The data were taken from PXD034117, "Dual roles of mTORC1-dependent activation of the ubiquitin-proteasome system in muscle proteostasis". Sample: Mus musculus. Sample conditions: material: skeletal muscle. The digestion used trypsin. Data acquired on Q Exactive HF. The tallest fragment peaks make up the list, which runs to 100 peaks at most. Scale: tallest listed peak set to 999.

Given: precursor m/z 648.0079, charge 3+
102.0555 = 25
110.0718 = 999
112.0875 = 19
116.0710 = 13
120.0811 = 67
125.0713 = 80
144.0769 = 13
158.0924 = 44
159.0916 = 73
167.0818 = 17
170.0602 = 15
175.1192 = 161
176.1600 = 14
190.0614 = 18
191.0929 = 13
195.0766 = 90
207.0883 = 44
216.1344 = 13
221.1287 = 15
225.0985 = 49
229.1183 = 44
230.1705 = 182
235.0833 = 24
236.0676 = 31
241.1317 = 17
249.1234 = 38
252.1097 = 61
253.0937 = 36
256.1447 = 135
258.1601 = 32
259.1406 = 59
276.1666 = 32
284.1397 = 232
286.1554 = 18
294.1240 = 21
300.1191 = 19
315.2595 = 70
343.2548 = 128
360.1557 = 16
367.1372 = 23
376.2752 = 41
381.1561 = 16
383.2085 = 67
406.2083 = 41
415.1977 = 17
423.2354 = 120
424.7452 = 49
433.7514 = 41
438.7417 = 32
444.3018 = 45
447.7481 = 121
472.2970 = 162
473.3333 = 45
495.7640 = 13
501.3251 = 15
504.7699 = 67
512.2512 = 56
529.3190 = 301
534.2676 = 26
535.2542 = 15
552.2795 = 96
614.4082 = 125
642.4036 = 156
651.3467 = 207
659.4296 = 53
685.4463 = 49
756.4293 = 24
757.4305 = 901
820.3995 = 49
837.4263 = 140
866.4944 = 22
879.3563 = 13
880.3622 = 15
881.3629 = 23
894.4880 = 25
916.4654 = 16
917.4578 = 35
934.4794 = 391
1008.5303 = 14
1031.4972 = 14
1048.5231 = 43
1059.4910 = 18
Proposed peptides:
* (+229.16)-LEGIDHNPWVEFTR, 99%
Mods: a TMT 6/10/11-plex tag on the N-terminus
Precursor error: +3.7 ppm
Matched intensity: 87%
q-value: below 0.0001
From protein: Kynurenine--oxoglutarate transaminase 1 (Kyat1, Q8BTY1)
Position in protein: 10-23
Taxon: Mus musculus
Measured neutral mass: 1941.002 Da
Assigned peaks:
102.0555: imm(E)
110.0718: imm(H)
112.0875: imm(R-NH3)
120.0811: imm(F)
158.0924: y1-NH3
159.0916: imm(W)
175.1192: y1
221.1287: int. FT-CO
225.0985: int. DH-CO
229.1183: int. ID
230.1705: tag ion
249.1234: int. FT
252.1097: int. HN
253.0937: int. DH
256.1447: int. PW-CO
258.1601: int. WV-CO
259.1406: y2-NH3
276.1666: y2
284.1397: int. PW
286.1554: int. WV
315.2595: a1
343.2548: b1
367.1372: int. DHN
383.2085: int. PWV
406.2083: y3-NH3
415.1977: int. WVE
423.2354: y3
438.7417: b6-H2O 2+
444.3018: a2
447.7481: b6 2+
472.2970: b2
495.7640: b7-H2O 2+
501.3251: a3
504.7699: b7 2+
512.2512: int. PWVE
529.3190: b3
534.2676: y4-H2O
535.2542: y4-NH3
552.2795: y4
614.4082: a4
642.4036: b4
651.3467: y5
757.4305: b5
820.3995: y6-NH3
837.4263: y6
866.4944: a6
894.4880: b6
916.4654: y7-H2O
917.4578: y7-NH3
934.4794: y7
1008.5303: b7
1031.4972: y8-NH3
1048.5231: y8